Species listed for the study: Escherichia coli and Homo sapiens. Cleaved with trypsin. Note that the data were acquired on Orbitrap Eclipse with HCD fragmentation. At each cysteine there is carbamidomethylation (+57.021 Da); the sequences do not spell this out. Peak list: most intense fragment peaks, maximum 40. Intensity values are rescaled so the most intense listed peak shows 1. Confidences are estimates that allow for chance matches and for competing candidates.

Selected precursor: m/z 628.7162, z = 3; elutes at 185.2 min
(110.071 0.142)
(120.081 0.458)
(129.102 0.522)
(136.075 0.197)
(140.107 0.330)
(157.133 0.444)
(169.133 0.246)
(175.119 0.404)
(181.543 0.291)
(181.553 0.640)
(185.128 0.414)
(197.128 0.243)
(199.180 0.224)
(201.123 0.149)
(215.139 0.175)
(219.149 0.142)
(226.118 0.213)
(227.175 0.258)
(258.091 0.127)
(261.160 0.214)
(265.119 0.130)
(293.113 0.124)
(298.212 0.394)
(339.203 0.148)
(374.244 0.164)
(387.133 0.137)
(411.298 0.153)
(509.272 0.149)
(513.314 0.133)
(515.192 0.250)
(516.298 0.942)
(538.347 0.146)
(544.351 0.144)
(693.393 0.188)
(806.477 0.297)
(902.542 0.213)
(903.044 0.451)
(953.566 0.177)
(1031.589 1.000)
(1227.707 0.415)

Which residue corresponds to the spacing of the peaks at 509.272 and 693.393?
Peak-to-peak difference 184.121; matches lysine (K) with propionylation, residue mass 184.121.

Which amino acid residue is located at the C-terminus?
Lysine, K.

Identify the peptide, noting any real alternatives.
AIIIFVPVPQLK[Propionyl]SFQK, highly likely, 90%

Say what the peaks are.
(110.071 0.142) [?]
(120.081 0.458) [F immonium]
(129.102 0.522) [y(1)-H2O]
(136.075 0.197) [?]
(140.107 0.330) [?]
(157.133 0.444) [a(2)]
(169.133 0.246) [int(VP-CO)]
(175.119 0.404) [?]
(181.543 0.291) [?]
(181.553 0.640) [?]
(185.128 0.414) [b(2)]
(197.128 0.243) [int(VP)]
(199.180 0.224) [int(II-CO)]
(201.123 0.149) [?]
(215.139 0.175) [?]
(219.149 0.142) [?]
(226.118 0.213) [int(PQ)]
(227.175 0.258) [int(II)]
(258.091 0.127) [?]
(261.160 0.214) [int(IF)]
(265.119 0.130) [?]
(293.113 0.124) [?]
(298.212 0.394) [b(3)]
(339.203 0.148) [int(PQL)]
(374.244 0.164) [int(IIF)]
(387.133 0.137) [?]
(411.298 0.153) [b(4)]
(509.272 0.149) [y(4)]
(513.314 0.133) [?]
(515.192 0.250) [?]
(516.298 0.942) [y(8)²⁺]
(538.347 0.146) [?]
(544.351 0.144) [?]
(693.393 0.188) [y(5)]
(806.477 0.297) [y(6)]
(902.542 0.213) [?]
(903.044 0.451) [?]
(953.566 0.177) [?]
(1031.589 1.000) [y(8)]
(1227.707 0.415) [y(10)]

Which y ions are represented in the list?
y4, y5, y6, y8 and y10.

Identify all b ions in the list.
b2, b3 and b4.